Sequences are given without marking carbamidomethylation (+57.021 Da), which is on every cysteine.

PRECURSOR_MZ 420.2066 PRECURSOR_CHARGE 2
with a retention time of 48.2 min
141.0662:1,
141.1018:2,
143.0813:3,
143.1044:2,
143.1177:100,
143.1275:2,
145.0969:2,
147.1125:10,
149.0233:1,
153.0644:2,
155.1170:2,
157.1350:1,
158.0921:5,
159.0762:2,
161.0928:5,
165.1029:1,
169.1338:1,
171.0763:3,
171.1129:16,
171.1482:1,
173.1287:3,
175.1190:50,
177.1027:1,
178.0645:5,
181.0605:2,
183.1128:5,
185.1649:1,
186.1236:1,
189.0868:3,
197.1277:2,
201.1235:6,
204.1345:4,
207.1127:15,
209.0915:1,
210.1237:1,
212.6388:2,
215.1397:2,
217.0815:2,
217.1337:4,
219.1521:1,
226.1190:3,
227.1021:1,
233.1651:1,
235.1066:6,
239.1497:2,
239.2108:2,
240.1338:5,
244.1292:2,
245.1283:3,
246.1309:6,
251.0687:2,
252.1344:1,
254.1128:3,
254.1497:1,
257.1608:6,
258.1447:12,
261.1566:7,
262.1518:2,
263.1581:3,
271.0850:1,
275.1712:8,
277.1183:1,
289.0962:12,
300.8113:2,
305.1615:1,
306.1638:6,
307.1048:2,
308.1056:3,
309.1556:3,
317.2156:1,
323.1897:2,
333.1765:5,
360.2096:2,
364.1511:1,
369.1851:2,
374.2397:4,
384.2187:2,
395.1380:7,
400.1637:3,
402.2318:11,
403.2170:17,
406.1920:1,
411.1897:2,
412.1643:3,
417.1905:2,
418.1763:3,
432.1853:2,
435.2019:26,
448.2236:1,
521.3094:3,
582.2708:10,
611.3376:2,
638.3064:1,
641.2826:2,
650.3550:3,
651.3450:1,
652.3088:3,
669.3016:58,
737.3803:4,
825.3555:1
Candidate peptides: {"GISFCQK": "98%"}
Modified residues: only the fixed ones; Formula: C36H58N10O11S; Theoretical neutral mass: 838.4007 Da; Share of listed intensity explained: 55%; Backbone bonds with an ion: 5 of 6; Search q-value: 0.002; From protein: Glutaminase liver isoform, mitochondrial (Gls2, P28492); Location: 447-453; Neutral mass: 838.399 Da; Order not fixed by the main ion series: G1-I2
Peak labels: {"143.12": "a2", "147.11": "y1", "171.11": "b2", "173.13": "int IS-CO", "183.11": "int IS-H2O", "201.12": "int IS", "207.11": "int SF-CO", "235.11": "int SF", "240.13": "b3-H2O", "257.16": "y2-H2O", "258.14": "b3", "275.17": "y2", "289.10": "int CQ", "308.11": "int FC", "395.14": "int SFC", "417.19": "y3-H2O", "418.18": "y3-NH3", "435.20": "y3", "582.27": "y4", "669.30": "y5"}

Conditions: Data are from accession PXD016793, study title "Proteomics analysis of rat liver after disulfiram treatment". Species: Rattus norvegicus. The sample: strain: Sprague-Dawley; material: liver; treatment: disulfiram; dose: 100 mg/kg body weight; medium: standard diet; time: 12 weeks. Protease: trypsin. Tandem mass spectra were obtained on Q Exactive by means of HCD fragmentation.